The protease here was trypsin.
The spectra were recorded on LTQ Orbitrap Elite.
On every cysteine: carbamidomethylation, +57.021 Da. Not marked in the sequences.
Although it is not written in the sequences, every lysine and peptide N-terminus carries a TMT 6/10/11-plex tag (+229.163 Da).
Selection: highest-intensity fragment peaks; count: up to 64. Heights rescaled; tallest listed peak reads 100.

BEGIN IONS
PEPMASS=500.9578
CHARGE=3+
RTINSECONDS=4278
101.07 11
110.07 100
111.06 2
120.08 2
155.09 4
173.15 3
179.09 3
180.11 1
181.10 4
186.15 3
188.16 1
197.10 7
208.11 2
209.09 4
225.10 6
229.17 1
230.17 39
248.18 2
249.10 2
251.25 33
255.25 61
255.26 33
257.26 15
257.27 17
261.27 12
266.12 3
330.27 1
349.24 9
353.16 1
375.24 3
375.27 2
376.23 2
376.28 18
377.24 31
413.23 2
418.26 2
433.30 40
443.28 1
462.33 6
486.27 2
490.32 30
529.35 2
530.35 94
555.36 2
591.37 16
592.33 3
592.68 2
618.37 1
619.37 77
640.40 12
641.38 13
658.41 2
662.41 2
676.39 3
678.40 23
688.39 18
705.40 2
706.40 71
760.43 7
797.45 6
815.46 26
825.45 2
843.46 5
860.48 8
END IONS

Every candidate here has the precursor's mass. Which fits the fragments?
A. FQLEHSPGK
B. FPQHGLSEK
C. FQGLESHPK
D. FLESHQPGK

The answer is D. Per candidate, the matched b and y ions number 5 for A, 2 for B, 2 for C and 10 for D.

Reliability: 0.99
Fragment annotation: 101.07 [immonium Q] | 110.07 [immonium H] | 120.08 [immonium F] | 197.10 [internal-SH-CO] | 225.10 [internal-SH] | 230.17 [whole tag] | 266.12 [internal-HQ] | 349.24 [a1] | 353.16 [internal-SHQ] | 376.28 [y1] | 377.24 [b1] | 413.23 [b5-H2O^2+] | 433.30 [y2] | 462.33 [a2] | 486.27 [b6^2+] | 490.32 [b2] | 530.35 [y3] | 591.37 [a3] | 619.37 [b3] | 640.40 [y4-H2O] | 641.38 [y4-NH3] | 658.41 [y4] | 678.40 [a4] | 688.39 [b4-H2O] | 706.40 [b4] | 815.46 [a5] | 825.45 [b5-H2O] | 843.46 [b5]